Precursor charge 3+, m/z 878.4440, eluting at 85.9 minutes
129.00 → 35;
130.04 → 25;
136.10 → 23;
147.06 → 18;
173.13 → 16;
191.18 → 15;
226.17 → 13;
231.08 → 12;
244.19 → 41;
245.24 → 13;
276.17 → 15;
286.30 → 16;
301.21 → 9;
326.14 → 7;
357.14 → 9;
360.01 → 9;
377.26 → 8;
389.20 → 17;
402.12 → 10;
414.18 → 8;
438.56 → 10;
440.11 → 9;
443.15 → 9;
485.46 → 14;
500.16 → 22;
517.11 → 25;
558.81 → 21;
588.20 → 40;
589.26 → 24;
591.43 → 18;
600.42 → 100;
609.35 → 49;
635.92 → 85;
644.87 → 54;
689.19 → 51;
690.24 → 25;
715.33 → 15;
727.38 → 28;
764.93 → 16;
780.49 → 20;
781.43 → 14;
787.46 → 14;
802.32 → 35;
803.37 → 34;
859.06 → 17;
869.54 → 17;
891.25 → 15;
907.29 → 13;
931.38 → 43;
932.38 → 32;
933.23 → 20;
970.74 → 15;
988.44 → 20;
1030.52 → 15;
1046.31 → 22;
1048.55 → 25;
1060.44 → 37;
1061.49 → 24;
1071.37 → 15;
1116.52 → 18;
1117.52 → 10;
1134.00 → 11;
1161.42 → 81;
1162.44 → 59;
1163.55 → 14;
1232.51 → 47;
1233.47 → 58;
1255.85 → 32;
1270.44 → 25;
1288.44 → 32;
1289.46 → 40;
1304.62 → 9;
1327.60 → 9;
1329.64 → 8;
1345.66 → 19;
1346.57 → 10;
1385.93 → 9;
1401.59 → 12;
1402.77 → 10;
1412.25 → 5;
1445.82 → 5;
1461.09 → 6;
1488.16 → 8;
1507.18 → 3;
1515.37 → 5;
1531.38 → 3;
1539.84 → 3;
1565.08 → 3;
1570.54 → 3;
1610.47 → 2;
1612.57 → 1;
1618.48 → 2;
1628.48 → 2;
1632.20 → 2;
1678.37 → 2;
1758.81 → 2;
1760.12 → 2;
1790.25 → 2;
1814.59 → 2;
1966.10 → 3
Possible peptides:
* TGQDTEKDLGATAIATEEITAQLEK 99%
PTMs: none; Calculated mass: 2632.3079 Da; Mass error: +0.8 ppm; Intensity explained: 57%; Backbone bonds with an ion: 17 of 24; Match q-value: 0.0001; Observed mass: 2632.310 Da
Ion assignments: y1-H2O = 129.00, y1 = 147.06, y2 = 276.17, y3 = 389.20, b4 = 402.12, b8++ = 438.56, y4-NH3 = 500.16, y4 = 517.11, b11++ = 558.81, y5 = 588.20, b12-H2O++ = 600.42, b12++ = 609.35, b13-H2O++ = 635.92, b13++ = 644.87, y6 = 689.19, y6 isotope = 690.24, b16++ = 787.46, y7 = 802.32, b18-H2O++ = 907.29, y8 = 931.38, y8 isotope = 932.38, b9 = 988.44, y9 = 1060.44, y9 isotope = 1061.49, y21++ or b11 = 1116.52, y10 = 1161.42, y10 isotope = 1162.44, y11 = 1232.51, b13-H2O = 1270.44, b13 = 1288.44, y12-H2O = 1327.60, y12 = 1345.66, y12 isotope = 1346.57, b14 = 1401.59, b14 isotope = 1402.77, y17 = 1758.81

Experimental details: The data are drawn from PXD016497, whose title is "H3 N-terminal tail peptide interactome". The sample material stems from Xenopus laevis. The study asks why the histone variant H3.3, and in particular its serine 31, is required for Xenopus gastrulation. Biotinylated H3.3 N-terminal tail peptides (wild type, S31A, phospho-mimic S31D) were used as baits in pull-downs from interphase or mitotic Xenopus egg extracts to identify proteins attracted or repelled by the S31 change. Experimental condition: material: egg extract; extract: biotinylated H3.3 N-terminal tail peptide pull-down, streptavidin beads. The digestion used trypsin. Measured on Orbitrap Fusion (HCD). Fragment m/z values are accurate only to about 0.5.